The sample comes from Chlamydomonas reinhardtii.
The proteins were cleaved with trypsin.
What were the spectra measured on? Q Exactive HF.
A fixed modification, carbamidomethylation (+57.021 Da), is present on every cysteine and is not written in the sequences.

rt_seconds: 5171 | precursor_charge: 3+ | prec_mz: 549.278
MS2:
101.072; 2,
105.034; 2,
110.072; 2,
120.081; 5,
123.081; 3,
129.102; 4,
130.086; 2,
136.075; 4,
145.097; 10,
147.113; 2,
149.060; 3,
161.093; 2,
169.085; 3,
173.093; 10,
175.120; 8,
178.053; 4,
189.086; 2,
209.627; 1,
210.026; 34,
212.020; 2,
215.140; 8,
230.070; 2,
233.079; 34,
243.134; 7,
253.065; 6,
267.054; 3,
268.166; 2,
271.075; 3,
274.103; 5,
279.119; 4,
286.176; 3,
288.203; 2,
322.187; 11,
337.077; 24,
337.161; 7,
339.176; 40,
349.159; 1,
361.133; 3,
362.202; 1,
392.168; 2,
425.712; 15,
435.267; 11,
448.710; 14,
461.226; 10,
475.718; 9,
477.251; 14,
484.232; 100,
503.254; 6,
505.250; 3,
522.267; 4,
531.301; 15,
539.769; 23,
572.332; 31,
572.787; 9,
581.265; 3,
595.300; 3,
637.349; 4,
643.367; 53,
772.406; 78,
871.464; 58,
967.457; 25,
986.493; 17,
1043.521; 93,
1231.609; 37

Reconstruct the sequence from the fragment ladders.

Neutral precursor mass: 1644.812 Da, from m/z 549.278 at charge 3+.

y ions, from the C-terminus, starting at water plus a proton (19.018):
y1 175.120: +156.102 = R
y2 322.187: +147.067 = F
y3 435.267: +113.080 = L/I
y4 572.332: +137.065 = H
y5 643.367: +71.035 = A
y6 772.406: +129.039 = E
y7 871.464: +99.058 = V
y8 986.493: +115.029 = D
y9 1043.521: +57.028 = G
y11 1231.609: +188.088 = maybe S + T; order not shown
MH+ exceeds the last y ion by 414.21, corresponding to a gap, not read here

The b series is read from the N-terminus and starts from a proton (1.007):
b2 173.093: +172.086 = maybe A + T; order not shown
b3 286.176: +113.083 = L/I

Between the cleavages of b 286.176 and y 1231.609, by the precursor mass: 129.04 = E

From these steps alone: <gap 172.086>LE<gap 188.088>GDVEAHLFR. Leu and Ile weigh the same, so both are written L.

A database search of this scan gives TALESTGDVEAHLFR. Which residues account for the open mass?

TA weighs 172.085, for the gap of 172.086.
ST weighs 188.080, for the gap of 188.088.
Whole peptide: calculated 1644.811 Da, measured 1644.812.

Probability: 0.99
Fragment ions: [(110.07, "H immonium"), (120.08, "F immonium"), (145.10, "a2"), (161.09, "int(ST-CO)"), (173.09, "b2"), (175.12, "y1"), (189.09, "int(ST)"), (209.63, "y3-NH3²⁺"), (215.14, "int(LE-CO)"), (243.13, "int(LE)"), (268.17, "b3-H2O"), (274.10, "int(TGD)"), (286.18, "b3"), (322.19, "y2"), (361.13, "int(STGD)"), (435.27, "y3"), (484.23, "b5-H2O"), (522.27, "y9²⁺"), (572.33, "y4"), (572.79, "y10²⁺"), (643.37, "y5"), (772.41, "y6"), (871.46, "y7"), (986.49, "y8"), (1043.52, "y9"), (1231.61, "y11")]